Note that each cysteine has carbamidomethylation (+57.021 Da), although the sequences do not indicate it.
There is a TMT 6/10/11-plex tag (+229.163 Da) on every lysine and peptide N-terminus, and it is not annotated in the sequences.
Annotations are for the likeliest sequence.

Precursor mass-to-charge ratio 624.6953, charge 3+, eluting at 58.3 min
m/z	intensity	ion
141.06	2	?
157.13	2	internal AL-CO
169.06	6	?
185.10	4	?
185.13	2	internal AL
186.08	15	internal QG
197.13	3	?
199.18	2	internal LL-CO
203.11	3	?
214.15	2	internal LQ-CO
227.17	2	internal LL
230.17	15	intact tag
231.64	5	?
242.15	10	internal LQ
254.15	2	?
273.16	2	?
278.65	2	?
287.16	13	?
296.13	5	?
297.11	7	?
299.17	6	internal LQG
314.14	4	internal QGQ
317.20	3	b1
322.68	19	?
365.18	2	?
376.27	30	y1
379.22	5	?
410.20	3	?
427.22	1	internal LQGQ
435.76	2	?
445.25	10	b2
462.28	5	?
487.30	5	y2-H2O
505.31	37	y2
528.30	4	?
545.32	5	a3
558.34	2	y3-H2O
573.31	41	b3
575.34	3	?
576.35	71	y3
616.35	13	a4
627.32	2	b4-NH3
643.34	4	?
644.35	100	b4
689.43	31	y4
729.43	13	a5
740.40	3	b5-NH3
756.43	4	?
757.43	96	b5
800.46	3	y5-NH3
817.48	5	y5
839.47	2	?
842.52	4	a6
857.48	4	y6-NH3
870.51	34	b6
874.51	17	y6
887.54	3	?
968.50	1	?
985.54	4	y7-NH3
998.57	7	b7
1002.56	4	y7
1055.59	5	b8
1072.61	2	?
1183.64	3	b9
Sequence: SQQALLQGQLAEK, very high, 99%
Modified residues: only the fixed ones
Chemical formula: C76[13C]8H144N20[15N]2O25
Matched intensity: 85%
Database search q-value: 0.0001
Stretches of unproven order: none

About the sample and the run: The analysed material came from Mus musculus. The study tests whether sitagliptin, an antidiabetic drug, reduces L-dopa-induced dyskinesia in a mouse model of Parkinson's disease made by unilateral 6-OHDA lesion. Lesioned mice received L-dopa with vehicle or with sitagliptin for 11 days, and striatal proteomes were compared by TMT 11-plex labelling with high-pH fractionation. Recorded for this sample: run type: fraction series; material: striatum; mixed conditions: vehicle + L-dopa and sitagliptin + L-dopa; fraction: fraction 01. Proteins were cut into peptides with trypsin. Note that the data were acquired on Orbitrap Exploris 240 with HCD fragmentation.